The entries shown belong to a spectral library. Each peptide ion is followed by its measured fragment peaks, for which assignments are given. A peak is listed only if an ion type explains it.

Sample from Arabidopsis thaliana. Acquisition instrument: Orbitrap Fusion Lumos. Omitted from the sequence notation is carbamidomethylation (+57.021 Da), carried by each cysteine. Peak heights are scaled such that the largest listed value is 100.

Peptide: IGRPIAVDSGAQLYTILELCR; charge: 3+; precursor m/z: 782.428
136.076;25 "imm(Y)"
175.119;12 "y1"
200.103;9 "internal AQ"
215.139;6 "internal TI"
335.149;16 "y2"
448.234;31 "y3"
474.767;18 "b10-H2O 2+"
483.770;16 "b10 2+"
519.292;20 "b11 2+"
537.349;11 "b5"
577.276;54 "y4"
583.320;58 "b12 2+"
608.388;13 "b6"
631.354;8 "b13-NH3 2+"
639.862;30 "b13 2+"
645.847;7 "y10-H2O 2+"
690.361;96 "y5"
707.453;21 "b7"
762.913;20 "b15-H2O 2+"
803.446;51 "y6"
822.482;21 "b8"
904.493;100 "y7"
909.522;8 "b9"
966.534;23 "b10"
1009.580;10 "a11"
1037.576;41 "b11"
1049.548;7 "y8-H2O"
1067.556;97 "y8"
1137.632;8 "a12"
1165.632;51 "b12"
1180.645;32 "y9"
1250.715;8 "a13"
1278.717;18 "b13"
1308.695;7 "y10"
Confidence: 0.99

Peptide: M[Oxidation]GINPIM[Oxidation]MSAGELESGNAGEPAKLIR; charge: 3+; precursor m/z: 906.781
175.119;15 "y1"
205.064;29 "b2"
254.150;17 "b3-CH4SO"
290.154;22 "a3"
318.149;67 "b3"
347.140;14 "internal MSAG"
368.192;13 "b4-CH4SO"
432.192;38 "b4"
697.472;47 "y6"
820.935;13 "y16 2+"
883.535;27 "y8"
899.969;20 "y18 2+"
965.489;14 "y19 2+"
1007.007;14 "y20-CH4SO 2+"
1039.007;29 "y20 2+"
1095.556;12 "y21 2+"
1112.076;33 "y22-CH4SO 2+"
1125.647;11 "y11"
1144.075;62 "y22 2+"
1144.578;100 "y22 2+ isotope"
1201.098;31 "y23 2+"
1201.602;52 "y23 2+ isotope"
1212.670;29 "y12"
1341.723;13 "y13"
Confidence: 0.85
Lower-ranked matches: M[Oxidation]GINPIMM[Oxidation]SAGELESGNAGEPAKLIR (0.15)

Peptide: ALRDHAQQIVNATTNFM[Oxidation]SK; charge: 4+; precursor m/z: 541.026
110.071;5 "imm(H)"
120.081;9 "imm(F)"
129.102;12 "y1-H2O"
130.086;5 "y1-NH3"
147.113;5 "y1"
214.118;5 "internal VN"
234.145;7 "y2"
297.162;7 "b5 2+"
332.678;6 "b6 2+"
363.167;5 "y3-H2O"
381.181;11 "y3"
396.709;18 "b7 2+"
452.226;5 "b8-NH3 2+"
460.739;100 "b8 2+"
464.250;7 "y4-CH4SO"
517.281;87 "b9 2+"
528.248;18 "y4"
536.526;8 "precursor-H2O 4+"
536.771;6 "precursor-NH3 4+"
566.815;39 "b10 2+"
578.294;12 "y5-CH4SO"
593.317;14 "b5"
623.836;52 "b11 2+"
642.292;34 "y5"
659.356;33 "b12 2+"
679.340;18 "y6-CH4SO"
743.339;44 "y6"
780.390;6 "y7-CH4SO"
792.413;10 "b7"
844.384;12 "y7"
920.471;8 "b8"
1033.556;5 "b9"
Confidence: 0.99